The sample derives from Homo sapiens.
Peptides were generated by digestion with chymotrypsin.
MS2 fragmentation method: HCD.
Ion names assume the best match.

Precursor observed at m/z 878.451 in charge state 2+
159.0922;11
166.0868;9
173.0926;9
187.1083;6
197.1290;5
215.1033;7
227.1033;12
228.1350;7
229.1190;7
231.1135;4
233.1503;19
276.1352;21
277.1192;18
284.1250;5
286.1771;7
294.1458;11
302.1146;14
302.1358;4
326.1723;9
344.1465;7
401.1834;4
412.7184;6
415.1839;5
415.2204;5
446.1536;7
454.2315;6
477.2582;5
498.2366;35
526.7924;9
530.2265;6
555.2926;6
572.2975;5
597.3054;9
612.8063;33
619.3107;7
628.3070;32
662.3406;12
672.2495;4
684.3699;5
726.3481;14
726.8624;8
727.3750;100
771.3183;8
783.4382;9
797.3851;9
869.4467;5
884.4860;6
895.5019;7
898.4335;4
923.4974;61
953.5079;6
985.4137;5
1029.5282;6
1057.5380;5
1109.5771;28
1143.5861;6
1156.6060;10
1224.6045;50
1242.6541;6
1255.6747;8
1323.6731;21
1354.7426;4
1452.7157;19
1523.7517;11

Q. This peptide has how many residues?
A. 15 residues in total.

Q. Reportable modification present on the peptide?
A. None.

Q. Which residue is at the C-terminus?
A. Leucine or isoleucine (L/I).

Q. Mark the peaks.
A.
233.1503 → y2
1029.5282 → y9
628.3070 → b5
727.3750 → b6
412.7184 → b7^2
923.4974 → b8
1109.5771 → b9
555.2926 → b9^2
1224.6045 → b10
612.8063 → b10^2
1323.6731 → b11
662.3406 → b11^2
1452.7157 → b12
726.8624 → b12^2
1523.7517 → b13
286.1771 → y3-H2O
415.2204 → y4-H2O
895.5019 → a8
869.4467 → p-H2O^2
173.0926 → internal AT
187.1083 → internal DV-CO
197.1290 → internal VP
215.1033 → internal DV
229.1190 → internal LD
284.1250 → internal EAT-H2O
302.1146 → internal WD
302.1358 → internal EAT
344.1465 → internal DVE
401.1834 → internal VWD
415.1839 → internal DVEA
498.2366 → internal PVWD
530.2265 → internal WDVE
597.3054 → internal PVWDV
726.3481 → internal PVWDVE
159.0922 → W immonium

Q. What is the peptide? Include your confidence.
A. NERLDVPVWDVEATL
Estimated confidence: confident